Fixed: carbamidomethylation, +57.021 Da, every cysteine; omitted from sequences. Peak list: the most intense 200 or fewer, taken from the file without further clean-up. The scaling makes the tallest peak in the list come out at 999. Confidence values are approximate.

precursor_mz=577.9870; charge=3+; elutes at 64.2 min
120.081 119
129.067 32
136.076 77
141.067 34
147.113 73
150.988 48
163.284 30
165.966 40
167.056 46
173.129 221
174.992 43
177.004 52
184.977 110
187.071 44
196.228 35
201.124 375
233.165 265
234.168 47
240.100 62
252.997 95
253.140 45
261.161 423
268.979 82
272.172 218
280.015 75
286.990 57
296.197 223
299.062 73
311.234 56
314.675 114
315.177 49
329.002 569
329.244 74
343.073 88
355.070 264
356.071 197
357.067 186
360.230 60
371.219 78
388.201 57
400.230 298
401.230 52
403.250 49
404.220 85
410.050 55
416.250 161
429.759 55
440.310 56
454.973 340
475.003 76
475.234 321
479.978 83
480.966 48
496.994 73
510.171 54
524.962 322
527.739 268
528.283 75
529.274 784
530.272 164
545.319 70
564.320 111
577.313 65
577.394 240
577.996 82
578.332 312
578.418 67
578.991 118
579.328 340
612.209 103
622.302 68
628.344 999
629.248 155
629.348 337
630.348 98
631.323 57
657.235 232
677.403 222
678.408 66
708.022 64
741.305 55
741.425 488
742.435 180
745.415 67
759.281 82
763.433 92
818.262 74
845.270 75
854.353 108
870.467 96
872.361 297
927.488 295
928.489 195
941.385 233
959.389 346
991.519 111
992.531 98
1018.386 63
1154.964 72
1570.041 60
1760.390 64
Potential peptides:
1) LFVFGLQGEIVEQPR (high, 99%)
Modifications: none; Precursor mass error: +2.1 ppm; Bonds covered: 11 of 14; Residues whose order the peaks leave open: L1-F2, F4-G5, P14-R15
Marked peaks: y2 272.172 | y3 400.230 | y4 529.274 | y5 628.344 | y5 2+ 314.675 | y6 741.425 | y6 2+ 371.219 | y7 870.467 | y8 927.488 | y9 2+ 528.283 | b2 261.161 | b3 360.230 | b5 564.320 | b6 677.403 | b9 991.519 | a2 233.165 | F immonium 120.081 | a2 M+1 234.168 | y5 2+ M+1 315.177 | y3 M+1 401.230 | y4 M+1 530.272 | y5 M+1 629.348 | y5 M+2 630.348 | b6 M+1 678.408 | y6 M+1 742.435 | y8 M+1 928.489 | b9 M+1 992.531

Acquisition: The sample analysed here came from Homo sapiens. Cleavage enzyme: trypsin. The fragmentation method was HCD.